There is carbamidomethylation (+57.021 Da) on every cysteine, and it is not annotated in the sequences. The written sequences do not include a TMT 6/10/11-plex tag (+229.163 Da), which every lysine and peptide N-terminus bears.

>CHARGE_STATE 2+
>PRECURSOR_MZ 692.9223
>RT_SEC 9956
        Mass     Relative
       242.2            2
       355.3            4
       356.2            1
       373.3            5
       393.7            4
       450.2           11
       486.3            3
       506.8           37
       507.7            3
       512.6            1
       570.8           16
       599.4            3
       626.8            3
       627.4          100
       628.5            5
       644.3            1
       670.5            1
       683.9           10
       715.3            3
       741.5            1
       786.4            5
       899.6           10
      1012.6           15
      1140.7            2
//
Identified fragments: y4 486.3 | y5 599.4 | y6 670.5 | y7 741.5 | b6 644.3 | b7 715.3 | b8 786.4 | b9 899.6 | b10 1012.6 | b11 1140.7 | y3-18 355.3 | precursor-18(2+) 683.9
Possible peptides:
1) GGGATAAALIQLL: 99%
PTMs: only the fixed ones
Chemical formula: C59[13C]4H110N15[15N]O18
Share of listed intensity explained: 24%
Bonds covered: 6 of 12
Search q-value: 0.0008
Protein's organism: Paratrimastix pyriformis
Observed mass: 1383.830 Da
Specificity: one end was not made by the enzyme
Stretches of unproven order: G1-A6

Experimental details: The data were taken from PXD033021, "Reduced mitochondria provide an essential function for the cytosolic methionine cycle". The sample derives from Paratrimastix pyriformis. The sample: material: cells; tmt channels: differential centrifugation subcellular fractions (LOPIT). Digestion enzyme: trypsin. The mass spectrometer used was Orbitrap Fusion, with CID as the fragmentation method. Expect fragment mass errors of up to 0.5 m/z.